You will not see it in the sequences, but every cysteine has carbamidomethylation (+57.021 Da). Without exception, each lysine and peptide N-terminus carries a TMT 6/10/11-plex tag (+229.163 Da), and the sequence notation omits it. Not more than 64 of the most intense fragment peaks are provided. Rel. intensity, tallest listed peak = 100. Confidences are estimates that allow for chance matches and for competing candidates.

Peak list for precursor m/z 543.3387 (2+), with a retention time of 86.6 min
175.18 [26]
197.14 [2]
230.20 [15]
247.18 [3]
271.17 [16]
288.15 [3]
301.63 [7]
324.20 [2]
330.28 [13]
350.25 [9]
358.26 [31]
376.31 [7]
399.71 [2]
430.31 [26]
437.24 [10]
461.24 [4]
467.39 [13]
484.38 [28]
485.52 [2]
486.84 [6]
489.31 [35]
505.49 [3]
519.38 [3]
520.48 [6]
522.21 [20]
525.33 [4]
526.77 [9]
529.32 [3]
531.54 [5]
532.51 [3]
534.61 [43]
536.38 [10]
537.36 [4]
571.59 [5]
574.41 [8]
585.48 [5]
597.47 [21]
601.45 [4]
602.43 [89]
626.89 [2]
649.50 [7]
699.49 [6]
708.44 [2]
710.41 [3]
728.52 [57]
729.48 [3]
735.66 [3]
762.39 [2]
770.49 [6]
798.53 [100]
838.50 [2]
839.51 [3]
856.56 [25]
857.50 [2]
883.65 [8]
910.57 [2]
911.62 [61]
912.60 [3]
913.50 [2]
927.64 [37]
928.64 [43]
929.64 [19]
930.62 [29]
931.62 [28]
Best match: QMLPVIR, 99%
Modified residues: only the fixed ones | Molecular formula: C46[13C]4H89N12[15N]O11S | Mass error: -0.1 ppm | Share of listed intensity explained: 60% | Bonds covered: 6 of 6 | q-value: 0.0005 | From protein: RNA polymerase I-specific transcription initiation factor RRN3 (RRN3, Q9NYV6) | Residues: 535-541 | Taxon: Homo sapiens | Residues the ladder does not order: none
Peak assignments:
y1: 175.18
y2-NH3: 271.17
y2: 288.15
a1: 330.28
b1: 358.26
a2: 461.24
y4-NH3: 467.39
y4: 484.38
y4 iso1: 485.52
b2: 489.31
precursor-H2O(2+): 534.61
a3: 574.41
b3-NH3: 585.48
y5: 597.47
b3: 602.43
b4: 699.49
y6: 728.52
y6 iso1: 729.48
a5: 770.49
b5: 798.53
a6: 883.65
b6: 911.62
b6 iso1: 912.60

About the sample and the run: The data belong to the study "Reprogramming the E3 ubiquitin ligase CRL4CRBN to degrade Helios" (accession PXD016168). Sample source (organism): Homo sapiens. Recorded for this sample: run type: fraction series; strain: Jurkat; material: cells; health: T-cell acute lymphoblastic leukemia cell line; time: 4 hours; tmt channels: vehicle (DMSO) x3, ALV1 1 µM, ALV2 1 µM; fraction: 15. The protein sample was treated with trypsin for digestion. The peptide ions were fragmented by CID; the mass spectrometer was Orbitrap Fusion Lumos. Fragment tolerance: 0.5 m/z.